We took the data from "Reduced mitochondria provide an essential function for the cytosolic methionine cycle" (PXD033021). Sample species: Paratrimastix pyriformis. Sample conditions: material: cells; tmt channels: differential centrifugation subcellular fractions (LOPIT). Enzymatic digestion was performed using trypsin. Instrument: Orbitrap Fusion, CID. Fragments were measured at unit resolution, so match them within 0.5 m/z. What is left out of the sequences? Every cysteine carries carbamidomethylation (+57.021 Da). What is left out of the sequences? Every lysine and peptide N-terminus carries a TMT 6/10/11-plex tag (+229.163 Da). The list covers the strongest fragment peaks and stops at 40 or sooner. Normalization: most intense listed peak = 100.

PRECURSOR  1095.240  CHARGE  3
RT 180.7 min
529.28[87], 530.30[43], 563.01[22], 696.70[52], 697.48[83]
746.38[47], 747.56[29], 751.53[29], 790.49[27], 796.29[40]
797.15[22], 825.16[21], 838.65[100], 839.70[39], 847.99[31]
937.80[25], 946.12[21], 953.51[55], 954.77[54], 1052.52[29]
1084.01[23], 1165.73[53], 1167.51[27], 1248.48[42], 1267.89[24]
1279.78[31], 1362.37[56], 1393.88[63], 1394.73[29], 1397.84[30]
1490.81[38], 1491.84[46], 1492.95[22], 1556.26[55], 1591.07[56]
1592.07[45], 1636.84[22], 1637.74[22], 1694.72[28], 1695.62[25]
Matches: {"SLVPLVDPTQIVVGGWDINNM[Oxidation]NLADAMR": "fairly confident", "SLVPLVDPTQIVVGGWDINNMNLADAM[Oxidation]R": "doubtful"}
Modified residues: oxidation on M21
Molecular formula: C141[13C]4H236N37[15N]O44S2
Intensity explained: 45%
Observed mass: 3282.698 Da
Residues the ladder does not order: S1-V3, P4-V6, P8-Q10, I11-V12, G15-W16, D17-I18, N19-M21, N22-R28
Fragment matches for the leading candidate: 529.28 [b3], 790.49 [y7], 838.65 [b6], 839.70 [b6 13C], 946.12 [b16++], 953.51 [b7], 1165.73 [y10], 1279.78 [b10], 1393.88 [y12], 1394.73 [y12 13C], 1491.84 [b12], 1492.95 [b12 13C], 1591.07 [b13], 1592.07 [b13 13C], 1636.84 [y14], 1637.74 [y14 13C]